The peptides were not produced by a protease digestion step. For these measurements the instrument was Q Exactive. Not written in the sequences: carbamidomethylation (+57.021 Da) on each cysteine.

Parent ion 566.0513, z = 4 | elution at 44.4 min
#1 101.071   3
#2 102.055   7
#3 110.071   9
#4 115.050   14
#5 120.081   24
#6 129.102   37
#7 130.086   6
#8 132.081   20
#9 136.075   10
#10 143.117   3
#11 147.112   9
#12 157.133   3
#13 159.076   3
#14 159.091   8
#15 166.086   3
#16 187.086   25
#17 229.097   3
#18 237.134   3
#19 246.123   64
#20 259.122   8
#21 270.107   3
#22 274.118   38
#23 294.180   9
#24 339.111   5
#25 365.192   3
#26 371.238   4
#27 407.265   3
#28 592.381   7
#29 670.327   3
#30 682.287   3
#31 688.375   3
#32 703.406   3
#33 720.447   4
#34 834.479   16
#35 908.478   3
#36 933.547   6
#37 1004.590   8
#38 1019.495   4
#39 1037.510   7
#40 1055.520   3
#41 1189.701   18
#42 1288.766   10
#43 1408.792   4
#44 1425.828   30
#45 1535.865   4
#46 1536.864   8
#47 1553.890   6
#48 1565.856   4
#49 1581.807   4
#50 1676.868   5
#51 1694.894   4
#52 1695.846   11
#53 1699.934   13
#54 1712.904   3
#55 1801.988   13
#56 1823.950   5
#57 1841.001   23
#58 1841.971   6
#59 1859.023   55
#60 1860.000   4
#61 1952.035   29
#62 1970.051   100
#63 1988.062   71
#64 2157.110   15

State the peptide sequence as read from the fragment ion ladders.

The precursor ion at m/z 566.0513 carries charge 4+, so its neutral mass is 2260.176 Da.

y ions: C-terminus first, starting mass water plus a proton (19.018):
y1 147.112: +128.094 = K
y2 294.180: +147.068 = F
y3 407.265: +113.085 = L/I
y5 592.381: +185.116 = perhaps G + K (order unknown)
y6 720.447: +128.066 = Q
y7 834.479: +114.032 = N
y8 933.547: +99.068 = V
y9 1004.590: +71.043 = A
y11 1189.701: +185.111 = perhaps G + K (order unknown)
y12 1288.766: +99.065 = V
y13 1425.828: +137.062 = H
y14 1553.890: +128.062 = Q
y16 1801.988: +248.098 = perhaps F + T, or M(+15.99) + T (order unknown)
y17 1859.023: +57.035 = G
y18 1988.062: +129.039 = E
The last y ion falls 273.12 short of MH+, which corresponds to perhaps C(+57.02) + L/I, or S + W (order unknown)

Sequence with mass gaps: <gap 273.12>EG<gap 248.098>QHV<gap 185.111>AVNQ<gap 185.116>LFK. Each L may be isoleucine.

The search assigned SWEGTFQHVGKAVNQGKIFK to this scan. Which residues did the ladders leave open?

273.12: SW, 273.111 by calculation
248.098: TF, 248.116 by calculation
185.111: GK, 185.116 by calculation
185.116: GK, 185.116 by calculation
Whole peptide: calculated 2260.175 Da, measured 2260.176.

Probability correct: 0.99
Explained peaks: 101.07 [imm Q], 102.06 [imm E], 110.07 [imm H], 120.08 [imm F], 129.10 [y1-H2O], 130.09 [y1-NH3], 147.11 [y1], 159.08 [GT internal], 159.09 [imm W], 237.13 [HV internal], 246.12 [a2], 274.12 [b2], 294.18 [y2], 365.19 [QHV internal], 407.27 [y3], 592.38 [y5], 703.41 [y6-NH3], 720.45 [y6], 834.48 [y7], 933.55 [y8], 1004.59 [y9], 1189.70 [y11], 1288.77 [y12], 1408.79 [y13-NH3], 1425.83 [y13], 1536.86 [y14-NH3], 1553.89 [y14], 1801.99 [y16], 1841.00 [y17-H2O], 1859.02 [y17], 1970.05 [y18-H2O], 1988.06 [y18], 2157.11 [y19-NH3]